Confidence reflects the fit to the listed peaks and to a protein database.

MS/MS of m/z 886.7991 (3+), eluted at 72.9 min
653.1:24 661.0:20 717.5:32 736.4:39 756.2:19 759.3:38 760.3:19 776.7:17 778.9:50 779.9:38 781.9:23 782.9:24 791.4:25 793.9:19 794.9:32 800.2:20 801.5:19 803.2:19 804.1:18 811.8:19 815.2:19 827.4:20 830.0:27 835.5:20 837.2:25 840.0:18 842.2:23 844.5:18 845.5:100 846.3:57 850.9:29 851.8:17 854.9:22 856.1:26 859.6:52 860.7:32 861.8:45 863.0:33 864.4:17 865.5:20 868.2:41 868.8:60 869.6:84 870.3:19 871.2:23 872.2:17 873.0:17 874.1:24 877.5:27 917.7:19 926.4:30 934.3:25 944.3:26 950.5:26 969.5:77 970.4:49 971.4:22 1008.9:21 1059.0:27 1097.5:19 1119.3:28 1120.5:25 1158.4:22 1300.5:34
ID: HGNGQPEWFGPLIQQPLPSTVLSR
Reliability: 90%
Elemental formula: C121H184N34O34
Monoisotopic mass: 2657.3714 Da
Error: +1.5 ppm
Intensity explained: 20%
Backbone bonds with an ion: 4 of 23
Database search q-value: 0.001
Order not fixed by the main ion series: H1-I13, P16-L17, P18-R24
Peaks accounted for:
  661.0 b12++ or y12-H2O++
  717.5 b13++
  759.3 y7+
  760.3 y7+ iso1
  845.5 b15++
  950.5 b17++
  969.5 y9+
  970.4 y9+ iso1
  1097.5 y10+

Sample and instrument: The digestion used trypsin. Fragmentation method: CID. Low-resolution MS/MS; allow 0.5 m/z on fragment masses.